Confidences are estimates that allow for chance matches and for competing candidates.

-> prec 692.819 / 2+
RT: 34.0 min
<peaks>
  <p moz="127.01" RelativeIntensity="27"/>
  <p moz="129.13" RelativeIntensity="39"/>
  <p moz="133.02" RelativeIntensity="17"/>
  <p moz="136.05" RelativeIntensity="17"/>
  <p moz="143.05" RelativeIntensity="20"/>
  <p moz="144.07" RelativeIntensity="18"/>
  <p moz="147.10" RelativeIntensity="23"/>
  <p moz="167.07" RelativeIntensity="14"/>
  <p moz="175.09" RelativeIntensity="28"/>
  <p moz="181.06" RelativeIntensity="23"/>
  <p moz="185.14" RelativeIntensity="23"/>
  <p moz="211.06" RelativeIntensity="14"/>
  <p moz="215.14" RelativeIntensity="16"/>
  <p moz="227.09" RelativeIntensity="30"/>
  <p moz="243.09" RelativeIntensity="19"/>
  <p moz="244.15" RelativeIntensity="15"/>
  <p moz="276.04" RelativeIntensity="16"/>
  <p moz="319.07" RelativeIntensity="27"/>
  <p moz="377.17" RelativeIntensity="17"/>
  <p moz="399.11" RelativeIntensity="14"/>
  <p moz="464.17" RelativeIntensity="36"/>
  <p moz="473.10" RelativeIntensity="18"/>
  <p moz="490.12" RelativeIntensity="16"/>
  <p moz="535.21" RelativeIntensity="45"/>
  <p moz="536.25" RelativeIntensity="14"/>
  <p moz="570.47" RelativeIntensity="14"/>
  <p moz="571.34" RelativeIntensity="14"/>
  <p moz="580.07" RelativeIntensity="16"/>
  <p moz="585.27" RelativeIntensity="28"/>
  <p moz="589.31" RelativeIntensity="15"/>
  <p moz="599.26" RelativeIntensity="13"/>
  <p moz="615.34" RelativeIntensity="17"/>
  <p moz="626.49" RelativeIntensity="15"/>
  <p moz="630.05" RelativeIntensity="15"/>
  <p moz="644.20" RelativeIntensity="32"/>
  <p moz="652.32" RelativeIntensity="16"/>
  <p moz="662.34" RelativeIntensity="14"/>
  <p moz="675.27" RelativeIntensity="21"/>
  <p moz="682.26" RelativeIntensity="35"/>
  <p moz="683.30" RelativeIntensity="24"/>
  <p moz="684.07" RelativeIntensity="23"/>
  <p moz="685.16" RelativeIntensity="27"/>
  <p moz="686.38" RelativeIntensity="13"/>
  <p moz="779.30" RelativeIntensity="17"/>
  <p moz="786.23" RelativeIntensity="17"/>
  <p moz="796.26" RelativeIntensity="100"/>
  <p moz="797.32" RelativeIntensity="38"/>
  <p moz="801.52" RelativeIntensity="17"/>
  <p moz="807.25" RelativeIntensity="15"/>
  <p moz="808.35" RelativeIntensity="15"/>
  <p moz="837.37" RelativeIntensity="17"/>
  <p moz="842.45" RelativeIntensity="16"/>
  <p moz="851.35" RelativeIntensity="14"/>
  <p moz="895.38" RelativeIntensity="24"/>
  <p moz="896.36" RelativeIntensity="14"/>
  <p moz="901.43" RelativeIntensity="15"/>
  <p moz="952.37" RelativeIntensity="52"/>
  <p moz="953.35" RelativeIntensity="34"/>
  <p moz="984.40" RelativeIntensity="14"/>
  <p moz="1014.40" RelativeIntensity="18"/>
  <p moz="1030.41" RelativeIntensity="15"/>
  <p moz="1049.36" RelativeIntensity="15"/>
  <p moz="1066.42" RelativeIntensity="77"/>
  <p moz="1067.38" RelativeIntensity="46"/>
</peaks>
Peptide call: [Carbamidomethyl]-NM[Oxidation]NGVNFASTTR
Assignment confidence: 0.90
Chemical formula: C55H89N19O21S | Monoisotopic mass: 1383.6201 Da | Share of listed intensity explained: 47% | Backbone bonds with an ion: 10 of 11 | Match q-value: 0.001 | Measured neutral mass: 1383.623 Da
Assignments: y1 175.09, y2 276.04, b2 319.07, y3 377.17, y4 464.17, b4-NH3 473.10, b4 490.12, y5 535.21, y5 13C 536.25, b5 589.31, y6 682.26, b6-H2O 685.16, y7-NH3 779.30, y7 796.26, y7 13C 797.32, y8 895.38, y8 13C 896.36, y9 952.37, y9 13C 953.35, y10 1066.42, y10 13C 1067.38

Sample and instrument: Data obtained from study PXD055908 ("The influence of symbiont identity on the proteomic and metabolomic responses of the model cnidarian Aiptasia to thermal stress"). The sample originates from Exaiptasia diaphana. Sample conditions: material: host tissue fraction (symbionts removed). Proteins were proteolysed with trypsin. Recorded with HCD fragmentation (instrument: Orbitrap Fusion Lumos). The fragment scans are low resolution (about ±0.5 m/z).